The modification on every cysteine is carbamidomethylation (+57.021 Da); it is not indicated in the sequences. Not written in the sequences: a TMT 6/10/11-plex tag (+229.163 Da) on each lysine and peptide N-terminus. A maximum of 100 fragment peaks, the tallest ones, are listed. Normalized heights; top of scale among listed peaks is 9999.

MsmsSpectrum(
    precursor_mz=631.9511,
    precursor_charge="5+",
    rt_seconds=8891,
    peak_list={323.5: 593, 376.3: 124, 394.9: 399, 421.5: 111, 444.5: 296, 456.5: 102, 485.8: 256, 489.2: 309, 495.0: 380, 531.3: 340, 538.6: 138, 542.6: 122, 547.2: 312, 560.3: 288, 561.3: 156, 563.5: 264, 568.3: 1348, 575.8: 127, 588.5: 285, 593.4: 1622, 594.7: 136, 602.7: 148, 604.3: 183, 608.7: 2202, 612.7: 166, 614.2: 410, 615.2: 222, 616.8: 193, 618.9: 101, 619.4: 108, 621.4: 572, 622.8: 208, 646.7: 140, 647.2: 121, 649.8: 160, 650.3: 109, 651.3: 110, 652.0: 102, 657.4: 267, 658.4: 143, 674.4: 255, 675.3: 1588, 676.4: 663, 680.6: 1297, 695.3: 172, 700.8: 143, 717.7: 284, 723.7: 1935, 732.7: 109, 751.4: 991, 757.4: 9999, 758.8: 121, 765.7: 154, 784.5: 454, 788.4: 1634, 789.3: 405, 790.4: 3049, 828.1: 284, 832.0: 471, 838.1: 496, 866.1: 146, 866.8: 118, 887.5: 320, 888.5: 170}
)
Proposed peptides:
1. TSAADLVTETDHRVEDLIVSELRK (0.99)
Modifications: only the fixed ones; Molecular formula: C130[13C]8H233N35[15N]2O46; Monoisotopic mass: 3154.7240 Da; Precursor mass error: -1.5 ppm; Backbone bonds with an ion: 8 of 23; Measured neutral mass: 3154.719 Da
Matched peaks:
- 608.7: y13+++
- 680.6: y15+++ +TD
- 723.7: y16+++ +E
- 757.4: y17+++ +T
- 790.4: y18+++ +V
- 489.2: b3+ +TSA
- 560.3: b4+ +A
- 675.3: b5+ +D
- 788.4: b6+ +L
- 887.5: b7+ +V
- 751.4: y17-H2O+++ or y17-NH3+++
- 676.4: b5+ iso1
- 789.3: b6+ iso1
- 888.5: b7+ iso1

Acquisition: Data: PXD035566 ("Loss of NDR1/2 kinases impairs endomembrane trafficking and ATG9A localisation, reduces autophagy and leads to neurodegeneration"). Taxon: Mus musculus. Sample details: strain: C57BL/6J background; material: hippocampus; time: postnatal day 20; extract: total proteome (phospho-enrichment flow-through), high-pH reversed-phase fraction; tmt mix: 5 control and 5 Ndr1/2 double knockout hippocampi; fraction: high-pH fraction 4. Proteins were digested with trypsin. Instrument: Orbitrap Eclipse; fragmentation: CID. Fragment tolerance: 0.5 m/z.